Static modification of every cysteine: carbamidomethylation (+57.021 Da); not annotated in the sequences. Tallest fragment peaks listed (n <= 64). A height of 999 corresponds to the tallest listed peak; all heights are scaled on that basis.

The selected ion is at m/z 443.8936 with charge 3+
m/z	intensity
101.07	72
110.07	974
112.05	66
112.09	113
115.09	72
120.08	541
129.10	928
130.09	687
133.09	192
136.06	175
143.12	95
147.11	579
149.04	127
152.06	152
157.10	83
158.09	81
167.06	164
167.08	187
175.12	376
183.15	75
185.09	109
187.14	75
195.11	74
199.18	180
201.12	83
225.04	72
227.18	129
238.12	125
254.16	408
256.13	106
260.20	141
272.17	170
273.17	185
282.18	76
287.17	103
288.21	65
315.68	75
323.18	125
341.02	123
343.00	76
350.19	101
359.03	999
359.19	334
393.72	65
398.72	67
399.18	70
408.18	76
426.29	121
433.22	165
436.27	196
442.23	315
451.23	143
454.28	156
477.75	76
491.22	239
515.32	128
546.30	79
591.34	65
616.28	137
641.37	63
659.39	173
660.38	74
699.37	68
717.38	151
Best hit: RPS[+79.9663]LHGSPSALK [90%]; RPSLHGS[+79.9663]PSALK [5%]
Molecular formula: C54H93N18O19P
Calculated mass: 1328.6602 Da
Bonds covered: 5 of 11
Observed mass: 1328.659 Da
Annotation for the first candidate:
101.07	72	n/a
110.07	974	Imm-H
112.05	66	n/a
112.09	113	Imm-R-NH3
115.09	72	n/a
120.08	541	n/a
129.10	928	y1-H2O
130.09	687	y1-NH3
133.09	192	n/a
136.06	175	n/a
143.12	95	n/a
147.11	579	y1
149.04	127	n/a
152.06	152	n/a
157.10	83	n/a
158.09	81	n/a
167.06	164	n/a
167.08	187	n/a
175.12	376	n/a
183.15	75	n/a
185.09	109	n/a
187.14	75	n/a
195.11	74	n/a
199.18	180	n/a
201.12	83	y4-NH3²⁺
225.04	72	n/a
227.18	129	n/a
238.12	125	internal PSA-H2O
254.16	408	b2
256.13	106	internal PSA
260.20	141	y2
272.17	170	n/a
273.17	185	n/a
282.18	76	n/a
287.17	103	b5-H3PO4²⁺
288.21	65	n/a
315.68	75	b6-H3PO4²⁺
323.18	125	b3-H3PO4
341.02	123	n/a
343.00	76	n/a
350.19	101	n/a
359.03	999	n/a
359.19	334	b7-H3PO4²⁺
393.72	65	n/a
398.72	67	y8²⁺
399.18	70	b7-H2O²⁺
408.18	76	b7²⁺
426.29	121	n/a
433.22	165	n/a
436.27	196	b4-H3PO4
442.23	315	n/a
451.23	143	b9-H3PO4²⁺
454.28	156	n/a
477.75	76	n/a
491.22	239	b9-H2O²⁺
515.32	128	y5
546.30	79	n/a
591.34	65	n/a
616.28	137	n/a
641.37	63	y7-H2O
659.39	173	n/a
660.38	74	n/a
699.37	68	n/a
717.38	151	b7-H3PO4

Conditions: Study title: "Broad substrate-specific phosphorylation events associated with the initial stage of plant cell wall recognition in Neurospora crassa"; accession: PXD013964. The sample derives from Neurospora crassa. Which instrument? Q Exactive.